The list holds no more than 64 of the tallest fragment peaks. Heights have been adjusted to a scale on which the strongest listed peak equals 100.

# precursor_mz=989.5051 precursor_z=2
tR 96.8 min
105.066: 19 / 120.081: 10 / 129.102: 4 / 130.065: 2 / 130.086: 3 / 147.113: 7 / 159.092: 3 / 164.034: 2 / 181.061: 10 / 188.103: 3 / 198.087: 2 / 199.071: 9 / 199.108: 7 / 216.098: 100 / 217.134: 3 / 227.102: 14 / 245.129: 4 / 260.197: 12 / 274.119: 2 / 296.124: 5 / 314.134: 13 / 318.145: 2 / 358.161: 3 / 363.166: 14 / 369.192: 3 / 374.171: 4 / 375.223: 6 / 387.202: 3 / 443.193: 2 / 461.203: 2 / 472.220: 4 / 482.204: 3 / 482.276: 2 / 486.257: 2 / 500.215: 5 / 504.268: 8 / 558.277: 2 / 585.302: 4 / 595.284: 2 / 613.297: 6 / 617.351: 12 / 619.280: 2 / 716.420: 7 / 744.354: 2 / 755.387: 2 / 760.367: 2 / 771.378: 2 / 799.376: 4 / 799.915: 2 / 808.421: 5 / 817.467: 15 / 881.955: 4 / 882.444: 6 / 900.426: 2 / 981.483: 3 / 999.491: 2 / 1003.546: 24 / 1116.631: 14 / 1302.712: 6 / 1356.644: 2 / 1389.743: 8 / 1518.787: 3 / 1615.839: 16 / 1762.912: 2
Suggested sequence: SQFPESWLWTVIEDLK 0.99
Molecular formula: C94H136N20O27 | Calculated monoisotopic mass: 1976.9884 Da | Intensity explained: 83% | Backbone bonds with an ion: 14 of 15 | Taxon: Bos taurus | Observed mass: 1976.996 Da | Order taken from the database: S1-Q2
Annotation:
- 120.081: imm. F
- 129.102: y1-H2O
- 130.086: y1-NH3
- 147.113: y1
- 159.092: imm. W
- 188.103: a2
- 198.087: b2-H2O
- 199.071: b2-NH3
- 199.108: internal-PE-CO
- 216.098: b2
- 217.134: internal-FP-CO
- 227.102: internal-PE
- 245.129: internal-FP
- 260.197: y2
- 274.119: internal-SW
- 296.124: internal-PES-H2O
- 314.134: internal-PES
- 358.161: internal-IED
- 363.166: b3
- 369.192: internal-SWL-H2O
- 374.171: internal-FPE
- 375.223: y3
- 387.202: internal-SWL
- 443.193: b4-NH3
- 461.203: internal-FPES
- 486.257: y4-H2O
- 500.215: internal-PESW
- 504.268: y4
- 613.297: internal-PESWL
- 617.351: y5
- 716.420: y6
- 799.376: internal-PESWLW
- 799.915: y13-NH3(2+)
- 808.421: y13(2+)
- 817.467: y7
- 881.955: y14(2+)
- 1003.546: y8
- 1116.631: y9
- 1302.712: y10
- 1389.743: y11
- 1518.787: y12
- 1615.839: y13
- 1762.912: y14

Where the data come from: Organisms in this study: Homo sapiens and Mus musculus. Sample details: strain: AsPC-1 (pancreatic cancer cell line); material: exosomes from cell culture supernatant; extract: sequential ultracentrifugation, tryptic digest. Proteolysis was carried out with trypsin. These are HCD spectra.